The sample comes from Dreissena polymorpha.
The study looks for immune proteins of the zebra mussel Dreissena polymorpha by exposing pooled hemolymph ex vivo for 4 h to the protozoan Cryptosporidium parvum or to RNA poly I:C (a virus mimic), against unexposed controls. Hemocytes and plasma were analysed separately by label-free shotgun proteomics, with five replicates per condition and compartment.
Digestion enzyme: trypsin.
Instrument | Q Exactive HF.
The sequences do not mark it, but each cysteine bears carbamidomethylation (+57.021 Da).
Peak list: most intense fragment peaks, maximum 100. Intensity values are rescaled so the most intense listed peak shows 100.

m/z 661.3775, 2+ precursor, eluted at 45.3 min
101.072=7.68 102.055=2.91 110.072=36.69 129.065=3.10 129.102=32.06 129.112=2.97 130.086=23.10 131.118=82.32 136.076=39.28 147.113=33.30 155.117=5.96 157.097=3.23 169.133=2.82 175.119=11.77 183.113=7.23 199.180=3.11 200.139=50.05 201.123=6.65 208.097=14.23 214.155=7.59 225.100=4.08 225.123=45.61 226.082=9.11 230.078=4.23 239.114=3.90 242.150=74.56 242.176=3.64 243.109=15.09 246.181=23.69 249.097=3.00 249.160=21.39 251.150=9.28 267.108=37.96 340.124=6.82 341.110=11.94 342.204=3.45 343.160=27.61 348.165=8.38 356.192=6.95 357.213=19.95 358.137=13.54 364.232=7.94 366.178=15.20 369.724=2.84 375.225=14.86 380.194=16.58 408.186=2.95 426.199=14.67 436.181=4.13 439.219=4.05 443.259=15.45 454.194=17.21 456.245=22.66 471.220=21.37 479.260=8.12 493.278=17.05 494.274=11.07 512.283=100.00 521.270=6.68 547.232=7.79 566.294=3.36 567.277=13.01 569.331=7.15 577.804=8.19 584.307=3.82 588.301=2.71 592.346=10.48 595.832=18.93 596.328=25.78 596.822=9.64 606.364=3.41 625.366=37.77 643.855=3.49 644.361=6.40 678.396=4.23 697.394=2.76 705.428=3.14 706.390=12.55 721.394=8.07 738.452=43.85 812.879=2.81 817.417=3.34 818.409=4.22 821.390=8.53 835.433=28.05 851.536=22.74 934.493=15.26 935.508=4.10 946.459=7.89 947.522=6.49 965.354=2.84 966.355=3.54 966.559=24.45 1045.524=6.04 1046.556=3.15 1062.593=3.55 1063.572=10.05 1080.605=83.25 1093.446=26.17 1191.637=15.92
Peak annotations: 147.113 y1; 246.181 y2; 375.225 y3; 512.283 y4; 625.366 y5; 738.452 y6; 369.724 y6²⁺; 851.536 y7; 966.559 y8; 1080.605 y9; 242.150 b2; 356.192 b3; 471.220 b4; 584.307 b5; 697.394 b6; 947.522 b8; 129.102 y1-H2O; 130.086 y1-NH3; 357.213 y3-H2O; 494.274 y4-H2O; 1062.593 y9-H2O; 1063.572 y9-NH3; 1191.637 y10-NH3; 595.832 y10-H2O²⁺; 596.328 y10-NH3²⁺; 225.123 b2-NH3; 454.194 b4-NH3; 566.294 b5-H2O; 567.277 b5-NH3; 214.155 a2; 230.078 int. ND; 239.114 int. HE-CO; 243.109 int. QN; 249.097 int. HE-H2O; 251.150 int. IH; 267.108 int. HE; 342.204 int. DIL; 343.160 int. NDI; 348.165 int. HEV-H2O; 358.137 int. QND; 364.232 int. LIH; 366.178 int. HEV; 380.194 int. IHE; 456.245 int. NDIL; 479.260 int. IHEV; 493.278 int. LIHE; 101.072 Imm-Q; 102.055 Imm-E; 110.072 Imm-H
Sequence: IQNDILIHEVK
Conf.: near certain, 99%
Modifications: none | Calculated mass: 1320.7402 Da | Mass error: +0.2 ppm | Bond coverage: 9 of 10 | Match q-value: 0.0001 | Protein match: Galectin (DPMN_087444, A0A9D4KST6) | Protein positions: 134-144 | Species: Dreissena polymorpha | Residues the ladder does not order: I1-Q2